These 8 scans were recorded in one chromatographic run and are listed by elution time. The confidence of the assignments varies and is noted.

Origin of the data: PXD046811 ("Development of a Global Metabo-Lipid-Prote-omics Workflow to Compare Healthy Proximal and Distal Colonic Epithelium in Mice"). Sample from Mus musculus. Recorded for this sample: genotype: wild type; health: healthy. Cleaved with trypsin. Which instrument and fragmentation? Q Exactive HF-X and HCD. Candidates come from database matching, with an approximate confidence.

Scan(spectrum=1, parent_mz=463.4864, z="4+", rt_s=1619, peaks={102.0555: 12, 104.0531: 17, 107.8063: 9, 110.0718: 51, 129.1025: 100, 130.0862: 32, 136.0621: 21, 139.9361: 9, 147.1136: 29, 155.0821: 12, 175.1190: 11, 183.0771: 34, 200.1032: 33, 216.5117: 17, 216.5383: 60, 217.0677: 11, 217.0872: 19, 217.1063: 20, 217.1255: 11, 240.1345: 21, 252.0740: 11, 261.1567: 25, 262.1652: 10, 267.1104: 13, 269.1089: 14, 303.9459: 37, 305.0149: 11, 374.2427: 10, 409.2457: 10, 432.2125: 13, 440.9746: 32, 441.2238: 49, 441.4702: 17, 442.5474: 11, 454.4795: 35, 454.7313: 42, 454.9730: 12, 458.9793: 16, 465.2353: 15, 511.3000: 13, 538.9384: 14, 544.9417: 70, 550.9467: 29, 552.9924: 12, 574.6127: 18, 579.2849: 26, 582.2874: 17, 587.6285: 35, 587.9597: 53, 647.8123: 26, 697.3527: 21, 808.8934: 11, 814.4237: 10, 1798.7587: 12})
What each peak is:
| m/z | ion |
|---|---|
| 147.1136 | y1+ +K |
| 261.1567 | y2+ +N |
| 374.2427 | y3+ +L |
| 511.3000 | y4+ +H |
| 579.2849 | y9++ |
| 647.8123 | y10++ +H |
| 432.2125 | y10+++ |
| 697.3527 | y11++ +V |
| 465.2353 | y11+++ |
| 550.9467 | y13+++ +EK |
| 200.1032 | b2+ +AQ |
| 129.1025 | y1-H2O+ |
| 130.0862 | y1-NH3+ |
| 183.0771 | b2-NH3+ |
| 458.9793 | p-NH3++++ |
| 102.0555 | imm(E) |
| 104.0531 | imm(M) |
| 110.0718 | imm(H) |
Likeliest peptide: AQEKVHEMEKEHLNK at M+1
Certainty: high
PTMs: none; Bonds covered: 8 of 14; Observed mass: 1849.916 Da (M+1 peak)

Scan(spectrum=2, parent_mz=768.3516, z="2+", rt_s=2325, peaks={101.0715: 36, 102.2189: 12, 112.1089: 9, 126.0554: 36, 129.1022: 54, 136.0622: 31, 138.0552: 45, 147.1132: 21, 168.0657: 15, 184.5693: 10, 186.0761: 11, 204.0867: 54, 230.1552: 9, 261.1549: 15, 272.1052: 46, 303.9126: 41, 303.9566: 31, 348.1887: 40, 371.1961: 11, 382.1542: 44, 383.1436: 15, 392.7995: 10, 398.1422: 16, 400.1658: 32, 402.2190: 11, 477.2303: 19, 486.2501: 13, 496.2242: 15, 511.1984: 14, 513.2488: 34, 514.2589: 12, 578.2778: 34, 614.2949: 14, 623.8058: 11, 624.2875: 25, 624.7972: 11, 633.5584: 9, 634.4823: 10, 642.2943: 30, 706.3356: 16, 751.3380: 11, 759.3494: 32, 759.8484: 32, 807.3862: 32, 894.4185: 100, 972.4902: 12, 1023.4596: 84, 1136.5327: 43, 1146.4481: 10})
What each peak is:
| m/z | ion |
|---|---|
| 147.1132 | y1+ +K |
| 261.1549 | y2+ +N |
| 348.1887 | y3+ +S |
| 477.2303 | y4+ +E |
| 578.2778 | y5+ +T |
| 706.3356 | y6+ +Q |
| 807.3862 | y7+ +T |
| 894.4185 | y8+ +S |
| 1023.4596 | y9+ +E |
| 1136.5327 | y10+ +L |
| 272.1052 | b2+ +C(pyrocam)K |
| 400.1658 | b3+ +Q |
| 513.2488 | b4+ +L |
| 642.2943 | b5+ +E |
| 129.1022 | y1-H2O+ |
| 623.8058 | y11-H2O++ |
| 382.1542 | b3-H2O+ |
| 383.1436 | b3-NH3+ |
| 496.2242 | b4-NH3+ |
| 624.2875 | b5-H2O+ |
| 614.2949 | a5+ |
| 759.3494 | p-H2O++ |
| 759.8484 | p-NH3++ |
| 101.0715 | imm(Q) |
Likeliest peptide: C(pyrocam)KQLESTQTESNK
Certainty: medium
Observed mass: 1534.689 Da

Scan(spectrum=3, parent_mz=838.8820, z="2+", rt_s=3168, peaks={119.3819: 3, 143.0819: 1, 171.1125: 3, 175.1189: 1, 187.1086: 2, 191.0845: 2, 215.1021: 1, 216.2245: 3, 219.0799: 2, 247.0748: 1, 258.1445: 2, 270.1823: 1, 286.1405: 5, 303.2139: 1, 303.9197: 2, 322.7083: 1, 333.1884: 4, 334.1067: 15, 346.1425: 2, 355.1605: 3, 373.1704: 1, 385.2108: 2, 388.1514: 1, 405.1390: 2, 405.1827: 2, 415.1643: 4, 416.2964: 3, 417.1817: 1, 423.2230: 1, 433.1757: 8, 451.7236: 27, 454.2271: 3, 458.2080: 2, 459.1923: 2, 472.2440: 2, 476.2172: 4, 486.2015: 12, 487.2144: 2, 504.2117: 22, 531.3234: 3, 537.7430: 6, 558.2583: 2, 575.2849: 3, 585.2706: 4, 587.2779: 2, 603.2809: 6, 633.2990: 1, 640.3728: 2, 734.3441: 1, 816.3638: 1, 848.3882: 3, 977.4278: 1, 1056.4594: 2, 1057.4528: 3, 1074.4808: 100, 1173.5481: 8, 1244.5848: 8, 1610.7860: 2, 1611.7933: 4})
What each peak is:
| m/z | ion |
|---|---|
| 175.1189 | y1+ +R |
| 333.1884 | y3+ +SA |
| 633.2990 | y6+ +GQD |
| 734.3441 | y7+ +T |
| 848.3882 | y8+ +N |
| 977.4278 | y9+ +E |
| 1074.4808 | y10+ +P |
| 537.7430 | y10++ |
| 1173.5481 | y11+ +V |
| 587.2779 | y11++ |
| 1244.5848 | y12+ +A |
| 219.0799 | b2+ +SM |
| 334.1067 | b3+ +D |
| 433.1757 | b4+ +V |
| 504.2117 | b5+ +A |
| 603.2809 | b6+ +V |
| 558.2583 | y5-H2O+ |
| 1057.4528 | y10-NH3+ |
| 415.1643 | b4-H2O+ |
| 486.2015 | b5-H2O+ |
| 585.2706 | b6-H2O+ |
| 191.0845 | a2+ |
| 405.1827 | a4+ |
| 476.2172 | a5+ |
| 575.2849 | a6+ |
| 171.1125 | int. VA |
| 187.1086 | int. DV-CO |
| 215.1021 | int. DV |
| 247.0748 | int. MD |
| 270.1823 | int. VAV |
| 286.1405 | int. DVA |
| 346.1425 | int. MDV |
| 385.2108 | int. DVAV |
| 417.1817 | int. MDVA |
Likeliest peptide: SMDVAVPENTGQDSAR
Certainty: high
PTMs: none; Bonds covered: 11 of 15; Observed mass: 1675.749 Da

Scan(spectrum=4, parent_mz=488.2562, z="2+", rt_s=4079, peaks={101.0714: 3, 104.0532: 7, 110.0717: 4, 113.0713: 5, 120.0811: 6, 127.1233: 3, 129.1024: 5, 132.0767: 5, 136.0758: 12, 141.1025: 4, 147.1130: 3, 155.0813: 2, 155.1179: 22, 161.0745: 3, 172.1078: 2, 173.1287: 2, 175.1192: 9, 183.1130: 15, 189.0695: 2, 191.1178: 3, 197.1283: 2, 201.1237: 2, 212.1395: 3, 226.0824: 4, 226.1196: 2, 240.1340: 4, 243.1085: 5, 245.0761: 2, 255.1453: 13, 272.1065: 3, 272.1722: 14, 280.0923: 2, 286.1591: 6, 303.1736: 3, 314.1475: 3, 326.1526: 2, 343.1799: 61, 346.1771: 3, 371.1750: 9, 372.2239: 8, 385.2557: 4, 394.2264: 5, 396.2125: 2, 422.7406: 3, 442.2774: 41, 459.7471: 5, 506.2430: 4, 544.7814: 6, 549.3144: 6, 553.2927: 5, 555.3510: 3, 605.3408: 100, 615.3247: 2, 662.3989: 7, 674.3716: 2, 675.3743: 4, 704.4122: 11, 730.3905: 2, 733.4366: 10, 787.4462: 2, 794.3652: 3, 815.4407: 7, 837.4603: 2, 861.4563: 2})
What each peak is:
| m/z | ion |
|---|---|
| 175.1192 | y1+ +R |
| 272.1722 | y2+ +P |
| 385.2557 | y3+ +L |
| 442.2774 | y4+ +G |
| 605.3408 | y5+ +Y |
| 303.1736 | y5++ |
| 704.4122 | y6+ +V |
| 787.4462 | y7+ +T(-h2o) |
| 394.2264 | y7++ |
| 459.7471 | y8++ +M |
| 189.0695 | b2+ +GM |
| 272.1065 | b3+ +T(-h2o) |
| 371.1750 | b4+ +V |
| 255.1453 | y2-NH3+ |
| 161.0745 | a2+ |
| 343.1799 | a4+ |
| 155.1179 | int. T(-h2o)V-CO |
| 183.1130 | int. T(-h2o)V |
| 346.1771 | int. T(-h2o)VY |
| 104.0532 | imm(M) |
| 136.0758 | imm(Y) |
Likeliest peptide: GMT(-h2o)VYGLPR
Certainty: fairly high
PTMs: dehydration on T3; Bonds covered: 8 of 8; Observed mass: 974.498 Da

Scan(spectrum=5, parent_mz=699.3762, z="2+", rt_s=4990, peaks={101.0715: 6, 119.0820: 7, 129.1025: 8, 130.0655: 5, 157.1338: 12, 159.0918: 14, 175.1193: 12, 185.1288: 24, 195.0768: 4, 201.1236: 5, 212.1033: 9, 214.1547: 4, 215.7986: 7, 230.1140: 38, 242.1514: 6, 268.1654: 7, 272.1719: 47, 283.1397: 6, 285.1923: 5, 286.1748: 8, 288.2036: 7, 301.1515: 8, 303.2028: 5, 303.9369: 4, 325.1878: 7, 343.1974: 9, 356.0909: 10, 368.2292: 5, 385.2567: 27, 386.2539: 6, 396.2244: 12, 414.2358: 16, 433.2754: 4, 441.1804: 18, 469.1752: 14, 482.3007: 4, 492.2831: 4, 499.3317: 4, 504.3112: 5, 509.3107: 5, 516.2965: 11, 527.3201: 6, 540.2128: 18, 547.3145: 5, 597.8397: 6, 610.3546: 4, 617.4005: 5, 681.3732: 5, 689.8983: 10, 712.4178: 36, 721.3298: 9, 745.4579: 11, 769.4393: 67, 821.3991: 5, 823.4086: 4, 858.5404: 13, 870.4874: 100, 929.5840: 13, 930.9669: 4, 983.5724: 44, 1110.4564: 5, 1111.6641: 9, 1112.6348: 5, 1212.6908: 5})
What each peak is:
| m/z | ion |
|---|---|
| 433.2754 | y4+ |
| 504.3112 | y5+ +A |
| 617.4005 | y6+ +L |
| 745.4579 | y7+ +Q |
| 858.5404 | y8+ +I |
| 929.5840 | y9+ +A |
| 356.0909 | b3+ +C(pyrocam)PD |
| 469.1752 | b4+ +I |
| 540.2128 | b5+ +A |
| 129.1025 | y1-H2O+ |
| 441.1804 | a4+ |
| 101.0715 | imm(Q) |
Likeliest peptide: C(pyrocam)PDIAIQLAGTKK
Certainty: low
Observed mass: 1396.738 Da

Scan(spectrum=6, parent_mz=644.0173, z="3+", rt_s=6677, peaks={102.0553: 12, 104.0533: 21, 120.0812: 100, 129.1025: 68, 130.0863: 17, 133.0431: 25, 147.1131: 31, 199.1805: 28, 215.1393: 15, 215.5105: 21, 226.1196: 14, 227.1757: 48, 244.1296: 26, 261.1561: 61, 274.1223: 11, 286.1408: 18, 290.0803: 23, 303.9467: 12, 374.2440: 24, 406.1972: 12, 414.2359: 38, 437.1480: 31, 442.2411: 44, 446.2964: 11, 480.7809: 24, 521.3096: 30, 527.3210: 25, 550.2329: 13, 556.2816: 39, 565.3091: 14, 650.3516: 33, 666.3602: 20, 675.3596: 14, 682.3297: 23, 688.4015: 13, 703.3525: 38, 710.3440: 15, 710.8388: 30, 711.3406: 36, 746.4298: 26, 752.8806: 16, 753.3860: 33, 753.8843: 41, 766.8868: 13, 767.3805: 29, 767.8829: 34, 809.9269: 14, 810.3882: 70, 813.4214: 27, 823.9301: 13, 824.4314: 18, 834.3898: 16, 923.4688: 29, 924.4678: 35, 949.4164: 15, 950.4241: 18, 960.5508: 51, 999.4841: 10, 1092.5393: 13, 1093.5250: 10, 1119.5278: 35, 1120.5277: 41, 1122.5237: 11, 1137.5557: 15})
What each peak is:
| m/z | ion |
|---|---|
| 565.3091 | y5+ |
| 666.3602 | y6+ +T |
| 813.4214 | y7+ +F |
| 999.4841 | y9+ +DA |
| 746.4298 | b6+ |
| 104.0533 | imm(M) |
| 120.0812 | imm(F) |
Likeliest peptide: M(ox)KLPIFIADAFTATAFR at M+1
Certainty: low
Could also be: MKLP(ox)IFIADAFTATAFR at M+1 - very low
Same sequence; the site is what is uncertain.
Observed mass: 1929.030 Da (M+1 peak)

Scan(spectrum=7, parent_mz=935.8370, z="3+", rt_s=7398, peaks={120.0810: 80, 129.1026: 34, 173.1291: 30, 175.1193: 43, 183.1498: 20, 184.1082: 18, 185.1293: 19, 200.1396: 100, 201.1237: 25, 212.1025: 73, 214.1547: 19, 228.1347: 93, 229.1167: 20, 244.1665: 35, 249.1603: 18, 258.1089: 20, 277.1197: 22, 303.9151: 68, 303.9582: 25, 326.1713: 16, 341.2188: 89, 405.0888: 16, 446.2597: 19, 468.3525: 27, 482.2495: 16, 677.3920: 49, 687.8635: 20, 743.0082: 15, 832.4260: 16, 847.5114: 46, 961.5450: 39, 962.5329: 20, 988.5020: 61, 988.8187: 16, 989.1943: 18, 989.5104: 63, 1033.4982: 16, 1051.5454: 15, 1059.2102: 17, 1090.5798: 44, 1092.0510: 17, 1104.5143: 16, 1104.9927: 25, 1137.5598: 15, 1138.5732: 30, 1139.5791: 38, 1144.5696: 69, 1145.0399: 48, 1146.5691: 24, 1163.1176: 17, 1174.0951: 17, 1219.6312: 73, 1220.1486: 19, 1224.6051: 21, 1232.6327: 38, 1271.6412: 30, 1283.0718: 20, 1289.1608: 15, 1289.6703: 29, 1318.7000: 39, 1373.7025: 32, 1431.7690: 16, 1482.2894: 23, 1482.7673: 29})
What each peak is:
| m/z | ion |
|---|---|
| 175.1193 | y1+ +R |
| 677.3920 | y5+ |
| 847.5114 | y7+ +GI |
| 961.5450 | y8+ +N |
| 1090.5798 | y9+ +E |
| 1219.6312 | y10+ +E |
| 1318.7000 | y11+ +V |
| 1431.7690 | y12+ +L |
| 1232.6327 | y21++ |
| 1289.1608 | y22++ +I |
| 228.1347 | b2+ +NL |
| 341.2188 | b3+ +I |
| 832.4260 | b7+ |
| 1373.7025 | b12+ |
| 200.1396 | a2+ |
| 120.0810 | imm(F) |
| 1289.6703 | y22++ iso1 |
Likeliest peptide: NLIYDNVDNKLALVEENGIFELLR at M+1
Certainty: fairly high
PTMs: none; Bonds covered: 11 of 23; Observed mass: 2804.489 Da (M+1 peak)

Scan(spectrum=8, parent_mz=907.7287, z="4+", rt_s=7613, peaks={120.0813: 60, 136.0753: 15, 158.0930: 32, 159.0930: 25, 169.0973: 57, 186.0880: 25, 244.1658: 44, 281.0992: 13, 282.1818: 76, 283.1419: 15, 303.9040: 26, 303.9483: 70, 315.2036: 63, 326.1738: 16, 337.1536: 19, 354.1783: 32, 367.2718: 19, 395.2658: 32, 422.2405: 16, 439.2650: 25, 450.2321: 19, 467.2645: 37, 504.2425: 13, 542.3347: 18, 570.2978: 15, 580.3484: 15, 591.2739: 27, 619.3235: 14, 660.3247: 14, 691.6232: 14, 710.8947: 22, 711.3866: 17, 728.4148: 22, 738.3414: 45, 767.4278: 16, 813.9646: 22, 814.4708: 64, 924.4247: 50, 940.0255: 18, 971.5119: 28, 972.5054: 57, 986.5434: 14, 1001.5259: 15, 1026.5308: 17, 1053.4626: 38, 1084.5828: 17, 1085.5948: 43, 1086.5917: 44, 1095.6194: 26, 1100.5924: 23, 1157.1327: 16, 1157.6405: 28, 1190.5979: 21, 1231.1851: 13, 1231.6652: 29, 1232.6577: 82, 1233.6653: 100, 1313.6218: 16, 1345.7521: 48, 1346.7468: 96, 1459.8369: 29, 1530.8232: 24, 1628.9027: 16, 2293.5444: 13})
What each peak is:
| m/z | ion |
|---|---|
| 504.2425 | y4+ |
| 591.2739 | y5+ +S |
| 738.3414 | y6+ +F |
| 924.4247 | y7+ +W |
| 1053.4626 | y8+ +E |
| 1313.6218 | y10+ +FL |
| 940.0255 | b18++ |
| 1100.5924 | b21++ +YSA |
| 1157.1327 | b22++ +L |
| 1084.5828 | b29+++ |
| 158.0930 | y1-NH3+ |
| 120.0813 | imm(F) |
| 136.0753 | imm(Y) |
| 159.0930 | imm(W) |
| 1157.6405 | b22++ iso1 |
Likeliest peptide: IITAESGKPLKEAQGEILYSALFLEWFSEEAR at M+2
Certainty: fairly high
PTMs: none; Bonds covered: 9 of 31; Observed mass: 3626.886 Da (M+2 peak)